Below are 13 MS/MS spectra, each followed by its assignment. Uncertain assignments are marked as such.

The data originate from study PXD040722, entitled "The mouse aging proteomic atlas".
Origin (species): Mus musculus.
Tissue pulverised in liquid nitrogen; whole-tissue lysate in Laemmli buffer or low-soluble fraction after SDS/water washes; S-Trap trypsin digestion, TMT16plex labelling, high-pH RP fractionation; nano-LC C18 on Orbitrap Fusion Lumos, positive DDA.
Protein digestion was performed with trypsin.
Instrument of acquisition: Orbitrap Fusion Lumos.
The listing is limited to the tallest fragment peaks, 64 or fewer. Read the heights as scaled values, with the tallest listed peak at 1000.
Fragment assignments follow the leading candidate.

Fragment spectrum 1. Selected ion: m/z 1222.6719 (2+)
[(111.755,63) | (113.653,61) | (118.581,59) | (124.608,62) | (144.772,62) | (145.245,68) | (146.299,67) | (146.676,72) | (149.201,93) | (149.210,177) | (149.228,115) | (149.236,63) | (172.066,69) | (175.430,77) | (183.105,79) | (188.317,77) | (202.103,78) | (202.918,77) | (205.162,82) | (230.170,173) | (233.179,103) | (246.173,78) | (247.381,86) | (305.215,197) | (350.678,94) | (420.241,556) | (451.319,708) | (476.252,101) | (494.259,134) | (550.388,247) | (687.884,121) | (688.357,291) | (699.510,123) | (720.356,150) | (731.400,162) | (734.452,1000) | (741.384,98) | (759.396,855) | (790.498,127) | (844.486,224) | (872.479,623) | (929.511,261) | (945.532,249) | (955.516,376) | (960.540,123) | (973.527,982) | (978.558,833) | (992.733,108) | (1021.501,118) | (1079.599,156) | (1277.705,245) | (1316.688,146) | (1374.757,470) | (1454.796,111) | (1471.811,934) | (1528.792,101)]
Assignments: 451.319 y1 +K(tmtpro) | 550.388 y2 +V | 978.558 y5 +PEW(ox) | 1079.599 y6 +T | 1277.705 y8 +PT | 1374.757 y9 +P | 687.884 y9++ | 1471.811 y10 +P | 420.241 b1 +(tmtpro)-D | 688.357 b4 +GPN | 759.396 b5 +A | 872.479 b6 +L | 973.527 b7 +T | 734.452 y3-H2O | 960.540 y5-H2O | 1454.796 y10-NH3 | 741.384 b5-H2O | 955.516 b7-H2O | 731.400 a5 | 844.486 a6 | 945.532 a7 | 494.259 int. PPPTT | 305.215 cleaved tag
ID: (tmtpro)-DGPNALTPPPTTPEW(ox)VK(tmtpro)
Match probability: 0.40
Alternatives: (tmtpro)-DGPNALTPPPTTP(ox)EWVK(tmtpro) [0.35]; another sequence or form [0.25]
The site of the modification is ambiguous.

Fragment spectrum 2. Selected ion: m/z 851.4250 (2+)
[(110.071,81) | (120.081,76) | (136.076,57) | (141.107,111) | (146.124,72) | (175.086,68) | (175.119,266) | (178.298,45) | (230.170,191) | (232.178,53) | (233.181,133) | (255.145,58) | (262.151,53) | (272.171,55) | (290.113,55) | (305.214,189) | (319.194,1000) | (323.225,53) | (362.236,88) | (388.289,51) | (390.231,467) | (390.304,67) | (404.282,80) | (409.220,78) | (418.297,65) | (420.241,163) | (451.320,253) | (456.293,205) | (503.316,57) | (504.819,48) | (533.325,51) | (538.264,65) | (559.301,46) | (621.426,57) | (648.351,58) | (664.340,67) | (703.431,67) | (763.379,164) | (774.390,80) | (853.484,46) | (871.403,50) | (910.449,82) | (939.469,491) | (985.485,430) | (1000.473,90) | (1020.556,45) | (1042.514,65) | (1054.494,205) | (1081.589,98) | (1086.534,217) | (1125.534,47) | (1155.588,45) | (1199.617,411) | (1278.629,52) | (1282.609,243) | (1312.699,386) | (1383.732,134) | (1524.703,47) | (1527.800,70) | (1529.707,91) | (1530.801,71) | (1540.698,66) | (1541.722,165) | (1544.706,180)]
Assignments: 175.119 y1 +R | 262.151 y2 +S | 664.340 y5 +SW(ox)L | 939.469 y7 +FQ | 1054.494 y8 +D | 1282.609 y10 +LD | 420.241 b1 +(tmtpro)-D | 533.325 b2 +L | 648.351 b3 +D | 763.379 b4 +D | 910.449 b5 +F | 1125.534 b7 +QS | 559.301 y4-H2O | 774.390 y6-H2O | 120.081 imm(F) | 305.214 cleaved tag
ID: (tmtpro)-DLDDFQSW(ox)LSR
Match probability: 0.75
Alternatives: another sequence or form [0.25]

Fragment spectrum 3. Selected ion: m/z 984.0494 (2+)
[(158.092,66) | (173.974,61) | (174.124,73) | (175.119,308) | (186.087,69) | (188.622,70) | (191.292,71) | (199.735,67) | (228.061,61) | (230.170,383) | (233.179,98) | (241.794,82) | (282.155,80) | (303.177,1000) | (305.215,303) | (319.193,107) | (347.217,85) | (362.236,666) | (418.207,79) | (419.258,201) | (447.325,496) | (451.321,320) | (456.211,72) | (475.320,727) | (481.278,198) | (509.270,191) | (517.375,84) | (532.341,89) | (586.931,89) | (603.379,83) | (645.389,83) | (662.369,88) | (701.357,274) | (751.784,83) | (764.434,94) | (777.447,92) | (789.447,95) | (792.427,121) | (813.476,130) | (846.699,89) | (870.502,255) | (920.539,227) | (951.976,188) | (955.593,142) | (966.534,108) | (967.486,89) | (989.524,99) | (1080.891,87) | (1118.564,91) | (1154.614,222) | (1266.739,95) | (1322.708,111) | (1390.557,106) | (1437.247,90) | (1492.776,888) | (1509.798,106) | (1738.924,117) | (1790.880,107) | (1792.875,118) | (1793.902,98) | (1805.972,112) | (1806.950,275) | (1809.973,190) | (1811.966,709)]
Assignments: 175.119 y1 +R | 303.177 y3 +GA | 418.207 y4 +D | 701.357 y7 +P(ox)GI | 1154.614 y12 | 1322.708 y14 +PA | 1492.776 y16 +P(ox)G | 362.236 b1 +(tmtpro)-G | 475.320 b2 +L | 645.389 b4 +P(ox)G | 813.476 b6 +PA | 870.502 b7 +G | 1266.739 b11 | 158.092 y1-NH3 | 967.486 y10-NH3 | 447.325 a2 | 456.211 int. P(ox)GIDG | 509.270 int. P(ox)GPAGL | 305.215 cleaved tag
ID: (tmtpro)-GLP(ox)GPAGLP(ox)GIP(ox)GIDGAR
Match probability: 0.75
Alternatives: another sequence or form [0.25]

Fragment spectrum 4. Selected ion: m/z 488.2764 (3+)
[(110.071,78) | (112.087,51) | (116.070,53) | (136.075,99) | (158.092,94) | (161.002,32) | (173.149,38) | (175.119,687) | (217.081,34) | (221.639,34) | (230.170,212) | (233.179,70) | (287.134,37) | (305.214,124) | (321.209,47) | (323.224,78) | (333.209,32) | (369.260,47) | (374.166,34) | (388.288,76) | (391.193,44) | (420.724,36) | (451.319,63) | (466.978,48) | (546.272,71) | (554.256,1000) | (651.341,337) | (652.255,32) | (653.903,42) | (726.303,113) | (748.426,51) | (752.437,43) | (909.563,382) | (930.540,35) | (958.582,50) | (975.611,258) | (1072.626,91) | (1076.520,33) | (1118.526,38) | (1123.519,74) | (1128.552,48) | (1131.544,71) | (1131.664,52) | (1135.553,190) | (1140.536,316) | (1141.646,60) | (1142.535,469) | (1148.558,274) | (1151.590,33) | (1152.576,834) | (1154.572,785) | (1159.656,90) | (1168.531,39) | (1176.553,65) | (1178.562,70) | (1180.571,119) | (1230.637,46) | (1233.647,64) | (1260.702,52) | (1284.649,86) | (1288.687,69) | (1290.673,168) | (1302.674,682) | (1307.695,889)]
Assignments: 175.119 y1 +R | 391.193 y3 +SE | 554.256 y4 +Y | 726.303 y6 +GN(deam) | 369.260 b1++ +(tmtpro)-K(tmtpro) | 909.563 b3 +GN(deam) | 1072.626 b4 +Y | 1159.656 b5 +S | 158.092 y1-NH3 | 287.134 y2-NH3 | 374.166 y3-NH3 | 652.255 y5-NH3 | 1141.646 b5-H2O | 1131.664 a5 | 112.087 imm(R-NH3) | 136.075 imm(Y) | 305.214 cleaved tag
ID: (tmtpro)-K(tmtpro)GN(deam)YSER
Match probability: 0.99
Alternatives: n/a
Monoisotopic mass: 1461.8073 Da; Share of listed intensity explained: 29%; Cleavages seen: 5 of 6; Residues the ladder does not order: G2-N3

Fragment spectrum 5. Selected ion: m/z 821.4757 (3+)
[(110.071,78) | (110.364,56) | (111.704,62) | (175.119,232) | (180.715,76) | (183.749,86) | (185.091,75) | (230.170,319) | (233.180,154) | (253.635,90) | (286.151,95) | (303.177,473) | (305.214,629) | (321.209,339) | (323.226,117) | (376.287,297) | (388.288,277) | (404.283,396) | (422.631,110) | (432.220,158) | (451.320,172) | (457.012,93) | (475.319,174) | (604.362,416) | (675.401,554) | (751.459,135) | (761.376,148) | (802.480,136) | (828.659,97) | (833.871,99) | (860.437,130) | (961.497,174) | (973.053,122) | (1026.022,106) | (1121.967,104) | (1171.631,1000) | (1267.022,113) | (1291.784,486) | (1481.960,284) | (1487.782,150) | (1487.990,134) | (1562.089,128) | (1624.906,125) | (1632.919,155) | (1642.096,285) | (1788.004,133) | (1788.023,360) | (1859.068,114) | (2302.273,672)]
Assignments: 175.119 y1 +R | 303.177 y2 +Q | 432.220 y3 +E | 761.376 y6 +TVE | 860.437 y7 +V | 961.497 y8 +T | 1171.631 y10 +PI | 802.480 y11++ +K(tmtpro) | 1788.023 y13 +PS | 1859.068 y14 +A | 404.283 b1 +(tmtpro)-V | 475.319 b2 +A | 604.362 b3 +E | 675.401 b4 +A | 1291.784 b7 +PSK(tmtpro) | 751.459 b9++ +PI | 286.151 y2-NH3 | 376.287 a1 | 185.091 int. PS | 305.214 cleaved tag
ID: (tmtpro)-VAEAPSK(tmtpro)PITVTVEEQR
Match probability: 0.99
Alternatives: n/a
Monoisotopic mass: 2461.4037 Da; Share of listed intensity explained: 57%; Cleavages seen: 12 of 16; Protein's organism: Mus musculus; Termini: one end was not made by the enzyme; Residues the ladder does not order: P5-S6, P8-I9, T12-E14

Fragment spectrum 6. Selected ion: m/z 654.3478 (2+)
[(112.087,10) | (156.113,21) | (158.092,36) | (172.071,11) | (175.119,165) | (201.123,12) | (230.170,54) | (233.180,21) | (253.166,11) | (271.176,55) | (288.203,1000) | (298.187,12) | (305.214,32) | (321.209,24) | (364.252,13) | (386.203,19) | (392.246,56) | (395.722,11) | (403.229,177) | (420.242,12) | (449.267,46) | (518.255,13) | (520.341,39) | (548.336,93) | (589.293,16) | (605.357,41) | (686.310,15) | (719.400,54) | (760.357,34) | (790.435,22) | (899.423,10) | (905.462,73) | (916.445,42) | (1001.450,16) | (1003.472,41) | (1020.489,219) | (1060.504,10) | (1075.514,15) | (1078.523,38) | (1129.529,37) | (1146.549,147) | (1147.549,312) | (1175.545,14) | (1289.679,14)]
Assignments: 175.119 y1 +R | 288.203 y2 +L | 403.229 y3 +D | 518.255 y4 +D | 589.293 y5 +A | 760.357 y7 +GN | 916.445 y9 +GV | 392.246 b1 +(tmtpro)-S | 449.267 b2 +G | 548.336 b3 +V | 605.357 b4 +G | 719.400 b5 +N | 790.435 b6 +A | 905.462 b7 +D | 1020.489 b8 +D | 158.092 y1-NH3 | 271.176 y2-NH3 | 386.203 y3-NH3 | 686.310 y6-NH3 | 899.423 y9-NH3 | 1003.472 b8-NH3 | 364.252 a1 | 520.341 a3 | 172.071 int. GN | 112.087 imm(R-NH3) | 305.214 cleaved tag
ID: (tmtpro)-SGVGNADDLR
Match probability: 0.99
Alternatives: n/a
Monoisotopic mass: 1306.6802 Da; Share of listed intensity explained: 75%; Cleavages seen: 9 of 9; Protein's organism: Mus musculus; Termini: one end was not made by the enzyme; Residues the ladder does not order: none

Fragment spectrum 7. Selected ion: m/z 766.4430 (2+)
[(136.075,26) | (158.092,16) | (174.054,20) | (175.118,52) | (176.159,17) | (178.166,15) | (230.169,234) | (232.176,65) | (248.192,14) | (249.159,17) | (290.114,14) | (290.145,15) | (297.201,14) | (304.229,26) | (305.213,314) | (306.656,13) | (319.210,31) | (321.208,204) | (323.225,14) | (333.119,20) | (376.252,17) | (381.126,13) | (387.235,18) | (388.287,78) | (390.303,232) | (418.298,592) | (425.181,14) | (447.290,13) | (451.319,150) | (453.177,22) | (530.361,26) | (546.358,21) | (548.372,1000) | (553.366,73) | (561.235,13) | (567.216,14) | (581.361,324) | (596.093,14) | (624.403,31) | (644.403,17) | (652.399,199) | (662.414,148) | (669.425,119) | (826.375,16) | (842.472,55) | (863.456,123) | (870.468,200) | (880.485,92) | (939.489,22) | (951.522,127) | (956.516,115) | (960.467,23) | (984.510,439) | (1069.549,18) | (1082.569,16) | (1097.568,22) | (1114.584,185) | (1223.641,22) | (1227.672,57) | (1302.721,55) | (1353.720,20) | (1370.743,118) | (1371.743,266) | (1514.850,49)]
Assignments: 451.319 y1 +K(tmtpro) | 548.372 y2 +P | 662.414 y3 +N | 880.485 y4 +W(diox) | 951.522 y5 +A | 1114.584 y6 +Y | 418.298 b1 +(tmtpro)-L | 581.361 b2 +Y | 652.399 b3 +A | 870.468 b4 +W(diox) | 984.510 b5 +N | 530.361 y2-H2O | 644.403 y3-H2O | 863.456 y4-NH3 | 390.303 a1 | 553.366 a2 | 624.403 a3 | 842.472 a4 | 956.516 a5 | 290.114 int. AW(diox) | 333.119 int. W(diox)N | 453.177 int. YAW(diox) | 567.216 int. YAW(diox)N | 136.075 imm(Y) | 305.213 cleaved tag
ID: (tmtpro)-LYAW(diox)NPK(tmtpro)
Match probability: 0.90
Alternatives: n/a
Monoisotopic mass: 1530.8692 Da; Share of listed intensity explained: 72%; Cleavages seen: 6 of 6; Protein's organism: Mus musculus; Residues the ladder does not order: none

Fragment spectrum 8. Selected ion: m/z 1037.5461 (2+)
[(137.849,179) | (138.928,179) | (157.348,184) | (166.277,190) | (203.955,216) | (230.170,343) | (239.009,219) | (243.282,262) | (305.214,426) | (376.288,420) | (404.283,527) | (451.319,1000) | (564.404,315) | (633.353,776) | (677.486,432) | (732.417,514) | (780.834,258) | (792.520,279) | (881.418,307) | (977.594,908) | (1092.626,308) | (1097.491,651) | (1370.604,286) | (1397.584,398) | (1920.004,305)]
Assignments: 451.319 y1 +K[+304.2071] | 564.404 y2 +I | 677.486 y3 +L | 792.520 y4 +D | 977.594 y6 +GQ | 1092.626 y7 +N[+0.9840] | 404.283 b1 +[+304.2071]-V | 633.353 b3 +ND | 732.417 b4 +V | 881.418 b5 +C[+45.9877] | 1097.491 b7 +TN[+0.9840] | 376.288 a1 | 305.214 cleaved tag
ID: [+304.2071]-VNDVC[+45.9877]TN[+0.9840]GQDLIK[+304.2071]
Match probability: 0.90
Alternatives: n/a
Protein's organism: Mus musculus

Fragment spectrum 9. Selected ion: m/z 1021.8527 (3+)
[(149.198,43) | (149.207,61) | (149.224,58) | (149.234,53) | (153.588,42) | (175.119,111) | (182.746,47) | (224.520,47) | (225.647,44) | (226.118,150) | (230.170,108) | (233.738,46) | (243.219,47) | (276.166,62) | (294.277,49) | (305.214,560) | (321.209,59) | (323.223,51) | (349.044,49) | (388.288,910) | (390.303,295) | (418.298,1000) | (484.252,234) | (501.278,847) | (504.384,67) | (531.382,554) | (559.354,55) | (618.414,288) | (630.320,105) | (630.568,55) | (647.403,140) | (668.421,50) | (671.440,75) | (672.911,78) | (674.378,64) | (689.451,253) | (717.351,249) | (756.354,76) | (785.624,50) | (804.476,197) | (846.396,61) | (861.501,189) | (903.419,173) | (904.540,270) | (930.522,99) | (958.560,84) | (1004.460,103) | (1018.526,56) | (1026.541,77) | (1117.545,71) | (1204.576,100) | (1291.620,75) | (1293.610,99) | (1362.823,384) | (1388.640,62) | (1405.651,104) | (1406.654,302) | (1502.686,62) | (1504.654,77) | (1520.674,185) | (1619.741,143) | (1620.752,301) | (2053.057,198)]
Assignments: 175.119 y1 +R | 276.166 y2 +T | 501.278 y4 +PQ | 630.320 y5 +E | 717.351 y6 +S | 846.396 y7 +E | 903.419 y8 +G | 1004.460 y9 +T | 1117.545 y10 +L | 1204.576 y11 +S | 1291.620 y12 +S | 1405.651 y13 +N | 1520.674 y14 +D | 1619.741 y15 +V | 1026.541 y16++ +K[+304.2071] | 418.298 b1 +[+304.2071]-I | 531.382 b2 +I | 618.414 b3 +S | 689.451 b4 +A | 804.476 b5 +N[+0.9840] | 861.501 b6 +G | 484.252 y4-NH3 | 1388.640 y13-NH3 | 1502.686 y14-H2O | 671.440 b4-H2O | 390.303 a1 | 226.118 int. PQ | 647.403 int. K[+304.2071]VD | 305.214 cleaved tag | 1406.654 y13 iso1 | 1620.752 y15 iso1
ID: [+304.2071]-IISAN[+0.9840]GC[+45.9877]K[+304.2071]VDNSSLTGESEPQTR isolated at M+2
Match probability: 0.90
Alternatives: n/a
Protein's organism: Mus musculus

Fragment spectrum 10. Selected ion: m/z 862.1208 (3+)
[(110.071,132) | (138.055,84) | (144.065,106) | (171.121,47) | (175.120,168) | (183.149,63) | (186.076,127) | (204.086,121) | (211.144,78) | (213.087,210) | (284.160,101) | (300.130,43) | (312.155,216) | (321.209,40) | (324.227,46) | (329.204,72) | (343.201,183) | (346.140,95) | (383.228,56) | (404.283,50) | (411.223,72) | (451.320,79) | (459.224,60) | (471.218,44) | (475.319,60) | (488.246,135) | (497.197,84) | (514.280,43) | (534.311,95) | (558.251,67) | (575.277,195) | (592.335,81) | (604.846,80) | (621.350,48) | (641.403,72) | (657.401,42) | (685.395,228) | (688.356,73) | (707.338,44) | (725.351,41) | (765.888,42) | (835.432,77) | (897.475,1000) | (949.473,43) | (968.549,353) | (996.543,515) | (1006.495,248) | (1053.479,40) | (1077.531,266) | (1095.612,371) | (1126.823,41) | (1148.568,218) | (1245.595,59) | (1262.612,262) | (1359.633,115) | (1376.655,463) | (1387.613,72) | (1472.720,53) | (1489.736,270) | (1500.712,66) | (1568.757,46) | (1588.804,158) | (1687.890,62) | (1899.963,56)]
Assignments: 175.120 y1 +R | 488.246 y4 +PSE | 575.277 y5 +S | 688.356 y6 +I | 835.432 y7 +F | 949.473 y8 +N | 1006.495 y9 +G | 1077.531 y10 +A | 1148.568 y11 +A | 1262.612 y12 +N | 1376.655 y13 +N | 1489.736 y14 +I | 1588.804 y15 +V | 1687.890 y16 +V | 1899.963 y18 +PD | 404.283 b1 +(tmtpro)-V | 475.319 b2 +A | 685.395 b4 +GH(ox) | 343.201 b4++ | 897.475 b6 +PD | 996.543 b7 +V | 1095.612 b8 +V | 604.846 b9++ +I | 471.218 y4-NH3 | 558.251 y5-NH3 | 1245.595 y12-NH3 | 1359.633 y13-NH3 | 1472.720 y14-NH3 | 657.401 a4 | 968.549 a7 | 213.087 int. PD | 300.130 int. NNA | 312.155 int. PDV | 411.223 int. PDVV | 110.071 imm(H)
ID: (tmtpro)-VAGH(ox)PDVVINNAAGNFISPSER
Match probability: 0.75
Alternatives: another sequence or form [0.25]

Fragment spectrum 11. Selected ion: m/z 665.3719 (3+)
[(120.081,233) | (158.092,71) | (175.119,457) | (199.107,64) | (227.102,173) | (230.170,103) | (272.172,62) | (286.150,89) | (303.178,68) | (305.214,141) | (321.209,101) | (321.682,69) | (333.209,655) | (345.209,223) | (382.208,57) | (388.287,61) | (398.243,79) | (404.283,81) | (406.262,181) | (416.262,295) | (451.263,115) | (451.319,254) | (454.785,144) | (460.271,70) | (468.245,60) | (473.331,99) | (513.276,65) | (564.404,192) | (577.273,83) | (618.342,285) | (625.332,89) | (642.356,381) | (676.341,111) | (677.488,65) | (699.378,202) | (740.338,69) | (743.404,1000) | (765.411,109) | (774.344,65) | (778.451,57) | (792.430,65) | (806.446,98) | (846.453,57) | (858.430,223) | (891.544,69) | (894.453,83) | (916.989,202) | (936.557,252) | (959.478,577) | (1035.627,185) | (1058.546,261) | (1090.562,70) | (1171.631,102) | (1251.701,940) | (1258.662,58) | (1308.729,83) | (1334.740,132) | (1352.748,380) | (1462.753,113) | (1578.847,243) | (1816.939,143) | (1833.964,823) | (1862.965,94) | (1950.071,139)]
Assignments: 175.119 y1 +R | 303.178 y2 +Q | 416.262 y3 +L | 642.356 y5 +PE | 321.682 y5++ | 743.404 y6 +T | 858.430 y7 +D | 959.478 y8 +T | 1058.546 y9 +V | 1171.631 y10 +I | 1258.662 y11 +S | 1462.753 y13 +GF | 936.557 b6 | 1035.627 b7 +V | 1251.701 b9 +TD | 1352.748 b10 +T | 1578.847 b12 +PE | 158.092 y1-NH3 | 286.150 y2-NH3 | 625.332 y5-NH3 | 806.446 b5-NH3 | 460.271 b6-NH3++ | 1334.740 b10-H2O | 199.107 int. TP | 227.102 int. PE | 468.245 int. PELQ | 120.081 imm(F) | 305.214 cleaved tag
ID: (tmtpro)-GR(me)GFSIVTDTPELQR
Match probability: 0.85
Alternatives: another sequence or form [0.15]
Monoisotopic mass: 1993.0917 Da; Share of listed intensity explained: 56%; Cleavages seen: 11 of 14; Protein's organism: Mus musculus; Residues the ladder does not order: G1-R2, G3-F4, P11-E12

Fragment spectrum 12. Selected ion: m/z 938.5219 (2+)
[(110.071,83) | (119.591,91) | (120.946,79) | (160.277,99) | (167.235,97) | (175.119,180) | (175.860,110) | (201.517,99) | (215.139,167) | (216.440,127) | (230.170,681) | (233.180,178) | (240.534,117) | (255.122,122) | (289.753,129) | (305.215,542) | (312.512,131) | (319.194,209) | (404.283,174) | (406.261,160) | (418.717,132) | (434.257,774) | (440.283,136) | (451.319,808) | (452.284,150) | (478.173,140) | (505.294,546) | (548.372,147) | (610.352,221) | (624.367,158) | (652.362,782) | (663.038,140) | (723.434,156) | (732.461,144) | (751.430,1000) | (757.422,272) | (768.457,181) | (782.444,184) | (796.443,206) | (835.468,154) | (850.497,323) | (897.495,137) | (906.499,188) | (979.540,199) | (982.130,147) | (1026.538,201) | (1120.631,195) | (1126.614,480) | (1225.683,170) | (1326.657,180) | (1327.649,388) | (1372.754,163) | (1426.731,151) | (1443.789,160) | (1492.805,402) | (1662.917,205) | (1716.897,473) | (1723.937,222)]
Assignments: 451.319 y1 +K(tmtpro) | 768.457 y3 +W(diox)V | 897.495 y4 +E | 1026.538 y5 +E | 434.257 b1 +(tmtpro)-E | 505.294 b2 +A | 652.362 b3 +F | 751.430 b4 +V | 850.497 b5 +V | 979.540 b6 +E | 1326.657 b8 +EW(diox) | 406.261 a1 | 624.367 a3 | 723.434 a4 | 305.215 cleaved tag
ID: (tmtpro)-EAFVVEEW(diox)VK(tmtpro)
Match probability: 0.90
Alternatives: n/a
Monoisotopic mass: 1875.0275 Da; Share of listed intensity explained: 43%; Cleavages seen: 9 of 9; Protein's organism: Mus musculus; Residues the ladder does not order: none

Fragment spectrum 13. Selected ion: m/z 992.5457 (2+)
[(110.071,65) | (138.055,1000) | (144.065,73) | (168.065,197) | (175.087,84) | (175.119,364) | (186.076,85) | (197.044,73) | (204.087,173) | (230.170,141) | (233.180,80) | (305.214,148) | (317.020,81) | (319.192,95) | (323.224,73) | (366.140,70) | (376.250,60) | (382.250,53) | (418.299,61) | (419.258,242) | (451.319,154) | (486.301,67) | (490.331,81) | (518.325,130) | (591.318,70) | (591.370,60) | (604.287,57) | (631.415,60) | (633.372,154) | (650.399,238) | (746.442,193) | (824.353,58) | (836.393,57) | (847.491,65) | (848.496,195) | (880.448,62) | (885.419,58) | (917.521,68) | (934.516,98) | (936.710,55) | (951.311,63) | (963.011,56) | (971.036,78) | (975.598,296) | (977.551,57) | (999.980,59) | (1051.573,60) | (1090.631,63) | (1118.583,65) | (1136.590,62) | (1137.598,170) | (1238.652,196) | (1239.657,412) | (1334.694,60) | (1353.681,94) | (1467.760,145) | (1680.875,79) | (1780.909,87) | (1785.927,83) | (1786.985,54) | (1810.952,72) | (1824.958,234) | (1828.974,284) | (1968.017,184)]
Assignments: 175.119 y1 +R | 650.399 y6 | 848.496 y8 +PT | 1137.598 y10 +SW(ox) | 1238.652 y11 +T | 1353.681 y12 +D | 419.258 b1 +(tmtpro)-N | 518.325 b2 +V | 631.415 b3 +L | 746.442 b4 +D | 847.491 b5 +T | 934.516 b6 +S | 1136.590 b7 +W(ox) | 1334.694 b9 +PT | 633.372 y6-NH3 | 1118.583 b7-H2O | 490.331 a2 | 305.214 cleaved tag
ID: (tmtpro)-NVLDTSW(ox)PTPPPALR
Match probability: 0.90
Alternatives: n/a
Monoisotopic mass: 1983.0750 Da; Share of listed intensity explained: 32%; Cleavages seen: 9 of 14; Protein's organism: Mus musculus; Residues the ladder does not order: P8-T9, P10-L14